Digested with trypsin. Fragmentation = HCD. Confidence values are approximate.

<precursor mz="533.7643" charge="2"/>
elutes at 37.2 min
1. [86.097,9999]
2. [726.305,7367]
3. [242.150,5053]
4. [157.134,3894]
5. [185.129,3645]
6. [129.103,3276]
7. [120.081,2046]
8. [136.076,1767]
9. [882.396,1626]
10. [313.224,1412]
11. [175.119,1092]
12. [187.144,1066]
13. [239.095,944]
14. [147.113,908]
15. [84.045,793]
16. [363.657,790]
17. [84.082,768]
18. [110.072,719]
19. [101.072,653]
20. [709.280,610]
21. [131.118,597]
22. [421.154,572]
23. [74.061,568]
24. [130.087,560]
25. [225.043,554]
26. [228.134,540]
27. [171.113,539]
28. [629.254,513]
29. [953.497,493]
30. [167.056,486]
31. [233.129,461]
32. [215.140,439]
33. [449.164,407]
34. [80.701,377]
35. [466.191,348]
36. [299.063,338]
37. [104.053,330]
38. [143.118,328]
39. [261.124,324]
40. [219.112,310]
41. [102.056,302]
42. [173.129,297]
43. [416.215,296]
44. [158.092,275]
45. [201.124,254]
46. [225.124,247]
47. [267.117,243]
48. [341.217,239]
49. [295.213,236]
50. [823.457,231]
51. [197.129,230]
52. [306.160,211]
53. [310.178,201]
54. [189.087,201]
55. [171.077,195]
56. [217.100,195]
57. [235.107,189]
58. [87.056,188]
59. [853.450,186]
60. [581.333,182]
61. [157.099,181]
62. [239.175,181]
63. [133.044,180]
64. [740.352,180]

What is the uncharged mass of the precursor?
1065.514 Da, from (m/z − 1.00728) × 2.

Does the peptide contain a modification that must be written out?
Modified: yes (carbamidomethylation on C7).

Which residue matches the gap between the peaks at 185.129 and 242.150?
Spacing 57.021 -> glycine (G), residue mass 57.021.

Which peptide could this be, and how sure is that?
ALGVPYC(+57.02)MR (firm)

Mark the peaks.
86.097 = imm L/I, 104.053 = imm M, 129.103 = int GV-CO, 133.044 = imm C(cam), 136.076 = imm Y, 143.118 = int LG-CO, 157.099 = int GV, 157.134 = a2, 158.092 = y1-NH3, 171.113 = int LG, 175.119 = y1, 185.129 = b2, 197.129 = int VP, 233.129 = int PY-CO, 242.150 = b3, 261.124 = int PY, 306.160 = y2, 313.224 = a4, 341.217 = b4, 363.657 = y5 2+, 421.154 = int PYC(+57.02), 449.164 = y3-NH3, 466.191 = y3, 629.254 = y4, 709.280 = y5-NH3, 726.305 = y5, 882.396 = y7

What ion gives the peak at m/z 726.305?
It is y5 at m/z 726.305: the last 5 residues (PYCMR), charge 1+.

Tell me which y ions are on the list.
y1, y2, y3, y4, y5 and y7.

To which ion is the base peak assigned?
The ion imm L/I accounts for m/z 86.097: the immonium ion of leucine or isoleucine.

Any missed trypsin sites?
It has none.